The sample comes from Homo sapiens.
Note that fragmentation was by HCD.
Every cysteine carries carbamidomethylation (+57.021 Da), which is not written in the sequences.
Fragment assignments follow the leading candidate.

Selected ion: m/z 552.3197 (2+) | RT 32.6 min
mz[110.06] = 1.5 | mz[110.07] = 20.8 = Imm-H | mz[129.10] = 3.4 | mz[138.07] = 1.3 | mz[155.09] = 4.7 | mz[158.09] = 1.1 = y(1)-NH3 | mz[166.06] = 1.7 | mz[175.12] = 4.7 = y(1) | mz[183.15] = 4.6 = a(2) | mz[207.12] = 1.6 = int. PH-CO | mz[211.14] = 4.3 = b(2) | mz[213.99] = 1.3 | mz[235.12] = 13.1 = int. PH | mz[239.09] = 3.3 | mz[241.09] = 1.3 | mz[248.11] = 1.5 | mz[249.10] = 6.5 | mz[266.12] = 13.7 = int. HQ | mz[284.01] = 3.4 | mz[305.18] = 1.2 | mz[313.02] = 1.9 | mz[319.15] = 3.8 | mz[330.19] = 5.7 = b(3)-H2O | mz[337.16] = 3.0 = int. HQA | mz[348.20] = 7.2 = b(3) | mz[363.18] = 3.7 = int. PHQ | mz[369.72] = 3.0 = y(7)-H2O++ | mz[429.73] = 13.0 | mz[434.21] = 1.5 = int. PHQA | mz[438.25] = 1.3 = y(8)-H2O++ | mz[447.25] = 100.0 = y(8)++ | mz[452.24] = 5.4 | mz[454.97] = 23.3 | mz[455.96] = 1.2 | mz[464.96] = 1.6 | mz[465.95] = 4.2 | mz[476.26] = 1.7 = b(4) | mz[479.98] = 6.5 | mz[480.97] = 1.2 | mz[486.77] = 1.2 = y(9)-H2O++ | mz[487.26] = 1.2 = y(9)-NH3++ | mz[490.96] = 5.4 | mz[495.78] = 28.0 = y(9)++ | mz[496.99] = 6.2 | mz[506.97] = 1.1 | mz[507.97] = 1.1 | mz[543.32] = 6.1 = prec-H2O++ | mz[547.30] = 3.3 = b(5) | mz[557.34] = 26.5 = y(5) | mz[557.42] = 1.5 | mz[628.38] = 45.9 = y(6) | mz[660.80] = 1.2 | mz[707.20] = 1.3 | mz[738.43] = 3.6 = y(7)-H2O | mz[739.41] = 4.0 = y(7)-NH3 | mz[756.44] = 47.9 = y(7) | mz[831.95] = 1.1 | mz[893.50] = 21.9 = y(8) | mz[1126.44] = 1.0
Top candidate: LPHQAPLTAR [secure]
Modifications: none
Elemental formula: C49H82N16O13
Monoisotopic mass: 1102.6247 Da
Precursor error: +0.1 ppm
Explained intensity: 77%
Source protein: Ras-like protein family member 12 (RASL12, Q9NYN1)
Residues: 204-213
Protein's organism: Homo sapiens
Precursor neutral mass: 1102.625 Da
Stretches of unproven order: P6-A9